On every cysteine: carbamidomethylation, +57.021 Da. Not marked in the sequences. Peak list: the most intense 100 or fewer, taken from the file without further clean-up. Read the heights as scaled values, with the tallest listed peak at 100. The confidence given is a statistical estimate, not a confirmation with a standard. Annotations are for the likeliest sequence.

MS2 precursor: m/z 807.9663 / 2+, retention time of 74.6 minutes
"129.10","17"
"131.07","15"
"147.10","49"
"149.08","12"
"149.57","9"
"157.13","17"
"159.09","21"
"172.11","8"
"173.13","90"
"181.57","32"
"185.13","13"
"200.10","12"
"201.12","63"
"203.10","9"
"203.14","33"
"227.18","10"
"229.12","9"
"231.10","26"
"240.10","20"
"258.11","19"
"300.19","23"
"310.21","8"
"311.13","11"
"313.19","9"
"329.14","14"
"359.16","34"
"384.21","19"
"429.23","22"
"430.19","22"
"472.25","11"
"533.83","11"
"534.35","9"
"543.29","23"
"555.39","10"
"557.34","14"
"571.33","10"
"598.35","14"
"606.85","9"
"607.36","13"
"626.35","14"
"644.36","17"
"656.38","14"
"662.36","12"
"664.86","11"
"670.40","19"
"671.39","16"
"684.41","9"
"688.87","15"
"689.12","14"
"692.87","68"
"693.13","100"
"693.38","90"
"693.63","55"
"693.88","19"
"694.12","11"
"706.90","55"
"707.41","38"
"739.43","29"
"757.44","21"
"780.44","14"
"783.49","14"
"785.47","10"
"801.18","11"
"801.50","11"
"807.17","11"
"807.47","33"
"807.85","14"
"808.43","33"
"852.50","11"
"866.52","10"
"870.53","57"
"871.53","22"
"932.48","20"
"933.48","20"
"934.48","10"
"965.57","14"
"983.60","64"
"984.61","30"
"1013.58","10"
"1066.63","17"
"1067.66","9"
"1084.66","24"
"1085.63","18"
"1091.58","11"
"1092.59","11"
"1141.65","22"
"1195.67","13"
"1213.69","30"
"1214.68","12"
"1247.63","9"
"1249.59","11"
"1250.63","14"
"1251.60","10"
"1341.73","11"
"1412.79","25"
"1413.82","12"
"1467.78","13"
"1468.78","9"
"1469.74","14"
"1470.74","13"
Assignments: a2 = 173.13, b2 = 201.12, y2 = 203.14, b3 = 300.19, internal-EQA-18 = 311.13, internal-QAL = 313.19, internal-EQA = 329.14, internal-TEQ = 359.16, b4 = 429.23, internal-TEQA = 430.19, b10-18^2 = 533.83, b11-18^2 = 598.35, b11^2 = 607.36, b6-18 = 626.35, b6 = 644.36, b12^2 = 671.39, b13^2 = 706.90, b13^2 iso1 = 707.41, b7-18 = 739.43, b7 = 757.44, b8 = 870.53, b8 iso1 = 871.53, b9 = 983.60, b9 iso1 = 984.61, b10 = 1084.66, b11 = 1213.69, b13 = 1412.79
Ranked matches:
- SIVEKSILLTEQALA - 99%
Mods: none
Chemical formula: C72H127N17O24
Precursor mass error: -3.7 ppm
Bond coverage: 11 of 14
Protein match: Extracellular glycoprotein lacritin (LACRT, Q9GZZ8)
Organism: Homo sapiens
Observed mass: 1613.918 Da
Order not fixed by the main ion series: S1-I2, K5-S6, L14-A15

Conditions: The origin of the sample is Homo sapiens. These peptides were analyzed without prior protease digestion. Fragmentation: HCD; instrument: Orbitrap Eclipse.